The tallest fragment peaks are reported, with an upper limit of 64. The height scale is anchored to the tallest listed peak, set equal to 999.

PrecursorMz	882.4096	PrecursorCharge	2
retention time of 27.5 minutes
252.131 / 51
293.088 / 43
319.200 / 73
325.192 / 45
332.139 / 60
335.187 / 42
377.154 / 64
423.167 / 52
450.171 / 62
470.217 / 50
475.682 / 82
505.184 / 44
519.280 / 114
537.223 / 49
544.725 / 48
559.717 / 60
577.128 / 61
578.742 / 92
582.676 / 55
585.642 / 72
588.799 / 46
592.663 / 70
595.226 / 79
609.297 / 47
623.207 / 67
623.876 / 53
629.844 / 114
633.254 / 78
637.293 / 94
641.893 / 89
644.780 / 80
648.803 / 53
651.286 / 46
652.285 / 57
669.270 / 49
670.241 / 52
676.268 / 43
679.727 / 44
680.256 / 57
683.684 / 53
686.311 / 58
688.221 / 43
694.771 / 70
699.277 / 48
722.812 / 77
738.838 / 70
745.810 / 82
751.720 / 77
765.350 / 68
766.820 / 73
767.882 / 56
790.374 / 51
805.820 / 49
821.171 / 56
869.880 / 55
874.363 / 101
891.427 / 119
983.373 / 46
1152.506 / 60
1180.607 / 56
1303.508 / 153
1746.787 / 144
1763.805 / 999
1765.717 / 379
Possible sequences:
1) AGAC(cam)C(cam)LQIENQVSDAK 0.60
Neutral mass: 1762.805 Da
Identified fragments: prec 1763.805 | y5 519.280 | b6 633.254

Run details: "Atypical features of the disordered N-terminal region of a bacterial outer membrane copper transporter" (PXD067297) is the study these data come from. Sample origin: Caulobacter vibrioides NA1000. The sample: strain: NA1000; medium: PYE. The sample was digested using trypsin. Instrument | timsTOF Pro.